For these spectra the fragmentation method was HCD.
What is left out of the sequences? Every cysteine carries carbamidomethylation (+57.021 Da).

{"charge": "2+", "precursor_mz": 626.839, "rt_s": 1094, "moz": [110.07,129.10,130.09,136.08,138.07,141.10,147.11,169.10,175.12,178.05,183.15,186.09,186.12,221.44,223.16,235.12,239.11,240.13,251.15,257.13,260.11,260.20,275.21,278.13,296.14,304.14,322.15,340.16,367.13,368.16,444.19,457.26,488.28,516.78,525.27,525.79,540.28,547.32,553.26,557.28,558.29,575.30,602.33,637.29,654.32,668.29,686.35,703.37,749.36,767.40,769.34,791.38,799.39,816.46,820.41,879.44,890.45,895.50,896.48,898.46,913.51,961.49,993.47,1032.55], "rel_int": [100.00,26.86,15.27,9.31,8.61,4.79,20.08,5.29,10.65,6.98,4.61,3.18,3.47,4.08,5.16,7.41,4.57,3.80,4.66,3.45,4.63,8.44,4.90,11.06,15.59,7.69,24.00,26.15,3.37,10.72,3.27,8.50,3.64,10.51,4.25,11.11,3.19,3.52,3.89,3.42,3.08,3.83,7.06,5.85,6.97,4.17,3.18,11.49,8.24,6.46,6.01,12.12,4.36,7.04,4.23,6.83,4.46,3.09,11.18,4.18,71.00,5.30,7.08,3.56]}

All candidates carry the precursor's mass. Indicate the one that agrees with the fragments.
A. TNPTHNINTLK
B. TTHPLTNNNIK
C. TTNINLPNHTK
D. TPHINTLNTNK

Option B, TTHPLTNNNIK. b and y ions with a match: 3 for A, 12 for B, 2 for C and 1 for D.

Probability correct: 99%
Annotation: 147.11 (y1+); 260.20 (y2+); 488.28 (y4+); 602.33 (y5+); 703.37 (y6+); 816.46 (y7+); 913.51 (y8+); 457.26 (y8++); 525.79 (y9++); 340.16 (b3+); 879.44 (b8+); 993.47 (b9+); 129.10 (y1-H2O+); 130.09 (y1-NH3+); 686.35 (y6-NH3+); 895.50 (y8-H2O+); 896.48 (y8-NH3+); 516.78 (y9-H2O++); 322.15 (b3-H2O+); 235.12 (int HP); 239.11 (int TH); 444.19 (int TNNN); 540.28 (int PLTNN); 654.32 (int PLTNNN); 110.07 (immonium H)